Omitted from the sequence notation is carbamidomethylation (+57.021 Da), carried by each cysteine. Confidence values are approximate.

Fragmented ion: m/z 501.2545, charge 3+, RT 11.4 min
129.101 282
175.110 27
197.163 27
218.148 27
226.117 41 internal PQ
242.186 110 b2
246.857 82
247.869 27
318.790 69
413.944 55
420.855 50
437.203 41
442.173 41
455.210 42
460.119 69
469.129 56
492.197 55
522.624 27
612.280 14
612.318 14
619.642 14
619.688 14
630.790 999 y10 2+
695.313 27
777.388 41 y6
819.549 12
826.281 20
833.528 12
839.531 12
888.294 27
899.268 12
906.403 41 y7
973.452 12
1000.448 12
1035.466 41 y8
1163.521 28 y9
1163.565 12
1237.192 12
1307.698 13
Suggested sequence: LKPQEEKTEEDR [90%]
Mods: none; Calculated mass: 1500.7420 Da; Mass error: -0.2 ppm; Precursor neutral mass: 1500.742 Da; Order taken from the database: L1-K2, K7-R12

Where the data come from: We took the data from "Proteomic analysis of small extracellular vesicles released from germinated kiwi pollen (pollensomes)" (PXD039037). organism=Actinidia chinensis. Peptides were produced with trypsin as the protease. Measured on TripleTOF 6600.